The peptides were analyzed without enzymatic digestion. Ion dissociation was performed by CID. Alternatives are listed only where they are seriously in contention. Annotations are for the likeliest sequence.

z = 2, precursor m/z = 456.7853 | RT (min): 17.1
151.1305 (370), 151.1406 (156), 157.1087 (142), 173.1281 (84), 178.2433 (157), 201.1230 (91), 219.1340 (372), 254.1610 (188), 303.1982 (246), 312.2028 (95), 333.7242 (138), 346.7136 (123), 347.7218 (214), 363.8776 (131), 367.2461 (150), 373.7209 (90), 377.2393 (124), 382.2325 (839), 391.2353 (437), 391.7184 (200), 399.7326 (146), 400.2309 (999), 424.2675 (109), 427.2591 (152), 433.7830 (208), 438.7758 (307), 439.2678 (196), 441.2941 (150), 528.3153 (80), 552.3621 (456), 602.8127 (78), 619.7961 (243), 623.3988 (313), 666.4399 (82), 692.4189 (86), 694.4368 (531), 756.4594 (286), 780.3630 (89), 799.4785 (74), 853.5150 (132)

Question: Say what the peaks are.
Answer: 219.1340 is y2 +SL, 756.4594 is y8, 254.1610 is b2 +RP, 367.2461 is b3 +L, 424.2675 is b4 +G, 552.3621 is b5 +K, 623.3988 is b6 +A, 312.2028 is b6(2+), 694.4368 is b7 +A, 347.7218 is b7(2+), 391.2353 is b8(2+) +S, 201.1230 is y2-H2O, 528.3153 is y6-H2O, 303.1982 is b6-H2O(2+), 382.2325 is b8-H2O(2+), 666.4399 is a7

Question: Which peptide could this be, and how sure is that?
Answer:
1) RPLGKAASL (0.99)

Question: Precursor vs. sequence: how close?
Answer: From the calculated m/z, 456.7849, an error of +0.9 ppm follows.

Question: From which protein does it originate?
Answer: Eukaryotic translation initiation factor 4 gamma 1 (EIF4G1, Q04637), residues 1367 to 1375.